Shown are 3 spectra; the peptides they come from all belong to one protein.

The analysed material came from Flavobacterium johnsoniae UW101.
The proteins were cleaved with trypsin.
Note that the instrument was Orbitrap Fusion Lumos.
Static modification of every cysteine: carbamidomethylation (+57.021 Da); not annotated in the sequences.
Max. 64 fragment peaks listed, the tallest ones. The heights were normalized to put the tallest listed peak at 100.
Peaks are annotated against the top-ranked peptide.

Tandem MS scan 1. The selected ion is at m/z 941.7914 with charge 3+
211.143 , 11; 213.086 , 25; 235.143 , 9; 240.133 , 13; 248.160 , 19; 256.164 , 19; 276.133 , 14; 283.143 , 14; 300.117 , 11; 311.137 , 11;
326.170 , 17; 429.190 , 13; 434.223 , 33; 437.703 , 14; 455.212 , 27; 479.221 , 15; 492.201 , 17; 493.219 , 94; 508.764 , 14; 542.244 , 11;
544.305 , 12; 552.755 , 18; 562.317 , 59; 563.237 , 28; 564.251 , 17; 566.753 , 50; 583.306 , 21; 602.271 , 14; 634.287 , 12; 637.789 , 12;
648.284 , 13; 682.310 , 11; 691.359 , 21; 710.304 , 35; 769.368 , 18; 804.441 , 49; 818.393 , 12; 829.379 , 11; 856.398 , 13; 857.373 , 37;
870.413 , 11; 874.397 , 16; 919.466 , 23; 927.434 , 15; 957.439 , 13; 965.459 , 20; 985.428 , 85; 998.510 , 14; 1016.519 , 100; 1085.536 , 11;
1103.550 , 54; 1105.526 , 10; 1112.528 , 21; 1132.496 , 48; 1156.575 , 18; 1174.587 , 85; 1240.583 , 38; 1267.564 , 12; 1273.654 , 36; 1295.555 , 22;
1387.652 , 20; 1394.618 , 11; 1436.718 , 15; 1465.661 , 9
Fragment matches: y2 +TK (248.160), y4 +GE (434.223), y5 +K (562.317), y6 +E (691.359), y7 +L (804.441), y8 +D (919.466), y9 +P (1016.519), y9 2+ (508.764), y10 +S (1103.550), y11 +A (1174.587), y12 +V (1273.654), y13 +Y (1436.718), b3 +AAL (256.164), b8 (818.393), b9 +F (965.459), b10 +F (1112.528), b11 +Q (1240.583), b12 +F (1387.652), y5-H2O (544.305), y9-H2O (998.510), y10-H2O (1085.536), y11-H2O (1156.575), internal LP (211.143), internal PD (213.086), internal FQ (276.133), internal FY-CO (283.143), internal SPD (300.117), internal FY (311.137), internal PDL (326.170), internal PDLE (455.212), internal PPCH (492.201), internal PPCHA (563.237), internal PDLEK (583.306), internal PPCHAF (710.304)
Best candidate: AALPPCHAFFQFYVASPDLEKGETK
Chance of being right: 99%

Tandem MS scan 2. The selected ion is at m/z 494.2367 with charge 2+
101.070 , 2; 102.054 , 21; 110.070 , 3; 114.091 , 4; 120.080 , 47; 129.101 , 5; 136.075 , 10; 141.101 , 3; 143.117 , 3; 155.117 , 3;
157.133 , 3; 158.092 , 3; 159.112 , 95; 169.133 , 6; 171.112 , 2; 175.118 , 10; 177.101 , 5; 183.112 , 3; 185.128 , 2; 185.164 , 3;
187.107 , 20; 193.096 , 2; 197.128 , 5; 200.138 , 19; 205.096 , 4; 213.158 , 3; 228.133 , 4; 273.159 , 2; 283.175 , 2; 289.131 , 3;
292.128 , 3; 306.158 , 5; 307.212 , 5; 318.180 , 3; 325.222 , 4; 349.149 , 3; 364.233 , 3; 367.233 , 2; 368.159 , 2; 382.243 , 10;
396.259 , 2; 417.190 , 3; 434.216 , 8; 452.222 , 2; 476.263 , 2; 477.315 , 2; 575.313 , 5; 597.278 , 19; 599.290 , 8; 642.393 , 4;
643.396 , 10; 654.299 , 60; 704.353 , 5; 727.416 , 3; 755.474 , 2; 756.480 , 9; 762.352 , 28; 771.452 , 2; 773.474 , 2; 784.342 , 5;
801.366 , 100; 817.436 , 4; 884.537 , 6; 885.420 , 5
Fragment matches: y1 +R (175.118), y2 +M (306.158), y3 +Q (434.216), y4 +Y (597.278), y5 +G (654.299), y6 +F (801.366), b2 +SV (187.107), y1-NH3 (158.092), y2-NH3 (289.131), y3-NH3 (417.190), y6-NH3 (784.342), a2 (159.112), internal FG-CO (177.101), internal FG (205.096), internal YQ (292.128), internal GYQ (349.149), internal FGY (368.159), imm. Q (101.070), imm. F (120.080), imm. Y (136.075)
Best candidate: SVFGYQMR
Chance of being right: 99%

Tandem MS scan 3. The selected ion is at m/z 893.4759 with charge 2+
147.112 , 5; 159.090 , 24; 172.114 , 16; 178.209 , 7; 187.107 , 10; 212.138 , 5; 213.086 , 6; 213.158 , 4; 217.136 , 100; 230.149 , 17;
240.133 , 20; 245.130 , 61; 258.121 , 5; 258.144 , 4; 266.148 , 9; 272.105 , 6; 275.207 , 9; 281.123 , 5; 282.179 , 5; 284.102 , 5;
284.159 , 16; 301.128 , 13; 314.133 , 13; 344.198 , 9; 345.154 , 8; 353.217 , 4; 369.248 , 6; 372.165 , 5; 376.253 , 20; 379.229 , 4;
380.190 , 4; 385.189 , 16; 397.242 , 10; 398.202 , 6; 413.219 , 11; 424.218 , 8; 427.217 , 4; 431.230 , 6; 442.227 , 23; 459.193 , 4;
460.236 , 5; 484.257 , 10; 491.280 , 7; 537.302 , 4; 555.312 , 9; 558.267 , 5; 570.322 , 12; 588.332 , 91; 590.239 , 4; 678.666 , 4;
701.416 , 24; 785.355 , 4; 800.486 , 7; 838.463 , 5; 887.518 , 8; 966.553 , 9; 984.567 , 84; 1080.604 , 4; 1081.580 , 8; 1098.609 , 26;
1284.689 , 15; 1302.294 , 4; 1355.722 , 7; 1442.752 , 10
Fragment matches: y1 +K (147.112), y2 +K (275.207), y3 +T (376.253), y4 +D (491.280), y5 +P (588.332), y6 +L (701.416), y7 +V (800.486), y8 +S (887.518), y9 +P (984.567), y10 +N (1098.609), y11 +W (1284.689), y12 +A (1355.722), y13 +S (1442.752), b2 +MI (245.130), b3 +V (344.198), b4 +S (431.230), y5-H2O (570.322), y9-H2O (966.553), y10-H2O (1080.604), y10-NH3 (1081.580), b4-H2O (413.219), b5-H2O (484.257), b7-NH3 (785.355), a2 (217.136), internal VS (187.107), internal TK-H2O (212.138), internal PD (213.086), internal IV (213.158), internal TK (230.149), internal VSA-H2O (240.133), internal AW (258.121), internal VSA (258.144), internal PSV-H2O (266.148), internal PSV (284.159), internal WN (301.128), internal PDT (314.133), internal SAW (345.154), internal AWN (372.165), internal PSVL (397.242), internal NPSV (398.202), internal LPDT (427.217), internal PDTK (442.227), internal SAWN (459.193), imm. W (159.090)
Best candidate: MIVSAWNPSVLPDTKK
Chance of being right: 99%

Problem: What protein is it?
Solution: Thymidylate synthase (thyA, A5FJV8).

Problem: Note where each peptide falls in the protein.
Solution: SVFGYQMR (28-35), MIVSAWNPSVLPDTKK (125-140), AALPPCHAFFQFYVASPDLEKGETK (151-175).

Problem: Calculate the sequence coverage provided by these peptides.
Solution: 17%, that is 49 of 283 residues.